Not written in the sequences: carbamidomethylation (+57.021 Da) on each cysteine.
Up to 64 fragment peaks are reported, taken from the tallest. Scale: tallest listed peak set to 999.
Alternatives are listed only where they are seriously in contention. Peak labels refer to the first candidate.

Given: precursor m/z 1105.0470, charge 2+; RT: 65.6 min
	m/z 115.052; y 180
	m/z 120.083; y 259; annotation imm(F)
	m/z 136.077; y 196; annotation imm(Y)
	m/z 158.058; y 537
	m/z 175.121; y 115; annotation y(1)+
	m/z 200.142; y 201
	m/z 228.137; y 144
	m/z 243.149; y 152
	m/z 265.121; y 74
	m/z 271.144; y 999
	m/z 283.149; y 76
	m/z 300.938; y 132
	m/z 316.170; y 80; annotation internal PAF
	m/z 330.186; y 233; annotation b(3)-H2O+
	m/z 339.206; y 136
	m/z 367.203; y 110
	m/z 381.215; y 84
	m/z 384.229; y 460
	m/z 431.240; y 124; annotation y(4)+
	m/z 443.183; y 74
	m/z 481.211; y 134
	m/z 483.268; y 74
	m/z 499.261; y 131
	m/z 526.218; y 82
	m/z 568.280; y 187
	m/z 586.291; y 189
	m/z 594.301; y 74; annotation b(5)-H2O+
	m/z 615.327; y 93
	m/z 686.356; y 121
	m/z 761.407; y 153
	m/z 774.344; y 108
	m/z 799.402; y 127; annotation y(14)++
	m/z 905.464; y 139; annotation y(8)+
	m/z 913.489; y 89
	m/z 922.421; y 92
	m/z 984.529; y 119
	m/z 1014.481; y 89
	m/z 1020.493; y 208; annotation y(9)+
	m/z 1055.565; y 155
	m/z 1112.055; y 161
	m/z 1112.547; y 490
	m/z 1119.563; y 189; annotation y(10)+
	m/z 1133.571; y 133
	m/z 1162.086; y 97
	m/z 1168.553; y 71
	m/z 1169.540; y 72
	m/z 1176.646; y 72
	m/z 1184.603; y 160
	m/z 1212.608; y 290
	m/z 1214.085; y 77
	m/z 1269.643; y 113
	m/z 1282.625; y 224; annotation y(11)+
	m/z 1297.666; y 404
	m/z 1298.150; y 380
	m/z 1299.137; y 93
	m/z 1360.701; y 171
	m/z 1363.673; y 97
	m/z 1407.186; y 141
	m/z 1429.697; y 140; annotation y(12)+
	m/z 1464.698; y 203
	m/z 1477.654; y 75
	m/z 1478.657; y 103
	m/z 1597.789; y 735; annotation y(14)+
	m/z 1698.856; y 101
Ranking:
#1 LSFYTPAFYVDMTELANAR (confidence 0.90)
Mods: none
Precursor mass error: +10.5 ppm
Share of listed intensity explained: 25%
Bonds covered: 8 of 18
From protein: Hydroxymethylglutaryl-CoA synthase (RAK27_11100, A0AAW9K688)
Measured neutral mass: 2208.079 Da
Residues whose order the peaks leave open: L1-T5, P6-A7, M12-L15, A16-A18

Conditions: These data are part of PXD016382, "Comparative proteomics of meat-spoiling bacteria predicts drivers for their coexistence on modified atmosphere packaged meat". Sample conditions: material: bacterial cells; medium: meat simulation medium; time: exponential growth phase. Proteolysis was carried out with trypsin. MS2 spectra: HCD, acquired on Q Exactive HF-X.